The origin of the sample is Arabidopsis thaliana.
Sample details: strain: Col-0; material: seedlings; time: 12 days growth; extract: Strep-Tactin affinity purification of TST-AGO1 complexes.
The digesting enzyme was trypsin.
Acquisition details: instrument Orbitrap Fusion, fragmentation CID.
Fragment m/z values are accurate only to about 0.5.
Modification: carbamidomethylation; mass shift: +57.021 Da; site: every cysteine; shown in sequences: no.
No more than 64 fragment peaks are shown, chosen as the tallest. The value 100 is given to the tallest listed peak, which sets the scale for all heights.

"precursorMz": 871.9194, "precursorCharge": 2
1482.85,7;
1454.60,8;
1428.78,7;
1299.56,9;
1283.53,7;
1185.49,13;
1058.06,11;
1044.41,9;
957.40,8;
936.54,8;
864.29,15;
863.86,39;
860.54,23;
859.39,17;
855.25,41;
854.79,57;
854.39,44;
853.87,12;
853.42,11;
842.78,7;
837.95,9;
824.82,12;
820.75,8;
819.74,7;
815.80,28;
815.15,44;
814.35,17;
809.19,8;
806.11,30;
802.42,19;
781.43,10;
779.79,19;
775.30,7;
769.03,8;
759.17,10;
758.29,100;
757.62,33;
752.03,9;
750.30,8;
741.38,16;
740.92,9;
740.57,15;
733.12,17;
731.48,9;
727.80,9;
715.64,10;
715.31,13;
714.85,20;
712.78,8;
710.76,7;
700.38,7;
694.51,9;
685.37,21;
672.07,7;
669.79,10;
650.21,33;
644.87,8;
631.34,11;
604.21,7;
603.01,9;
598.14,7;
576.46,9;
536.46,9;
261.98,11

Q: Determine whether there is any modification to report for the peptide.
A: None to report.

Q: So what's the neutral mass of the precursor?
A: 1741.824 Da. Working: subtract the proton mass 1.00728 from the m/z, then multiply by 2.

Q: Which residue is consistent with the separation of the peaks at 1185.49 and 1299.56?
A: The observed gap, 114.07, agrees with the residue mass of asparagine (N), 114.04.

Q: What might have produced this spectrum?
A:
* NAEENNNKVVNSDAPK: 99%

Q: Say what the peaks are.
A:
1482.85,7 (b14-NH3);
1454.60,8 (?);
1428.78,7 (?);
1299.56,9 (y12);
1283.53,7 (?);
1185.49,13 (y11);
1058.06,11 (?);
1044.41,9 (?);
957.40,8 (y9);
936.54,8 (?);
864.29,15 (?);
863.86,39 (precursor-NH3++);
860.54,23 (?);
859.39,17 (?);
855.25,41 (?);
854.79,57 (?);
854.39,44 (?);
853.87,12 (?);
853.42,11 (?);
842.78,7 (?);
837.95,9 (?);
824.82,12 (?);
820.75,8 (?);
819.74,7 (?);
815.80,28 (?);
815.15,44 (y15++);
814.35,17 (?);
809.19,8 (?);
806.11,30 (y15-H2O++);
802.42,19 (?);
781.43,10 (?);
779.79,19 (?);
775.30,7 (?);
769.03,8 (?);
759.17,10 (?);
758.29,100 (a7);
757.62,33 (?);
752.03,9 (?);
750.30,8 (b14++);
741.38,16 (?);
740.92,9 (?);
740.57,15 (?);
733.12,17 (?);
731.48,9 (?);
727.80,9 (?);
715.64,10 (?);
715.31,13 (?);
714.85,20 (y13++ or b13++);
712.78,8 (?);
710.76,7 (?);
700.38,7 (?);
694.51,9 (?);
685.37,21 (?);
672.07,7 (b6);
669.79,10 (?);
650.21,33 (y12++);
644.87,8 (?);
631.34,11 (y6);
604.21,7 (?);
603.01,9 (?);
598.14,7 (?);
576.46,9 (?);
536.46,9 (y10++);
261.98,11 (?)

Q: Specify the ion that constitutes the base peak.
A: That peak, m/z 758.29, is a7: the first 7 residues (NAEENNN), charge 1+, minus CO.

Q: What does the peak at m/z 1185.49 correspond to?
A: The m/z 1185.49 peak is y11, meaning the last 11 residues (NNKVVNSDAPK), charge 1+.

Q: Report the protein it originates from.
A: Proton pump-interactor 1 (PPI1, O23144), residues 49 to 64; it is shared, with other genes numbering 4.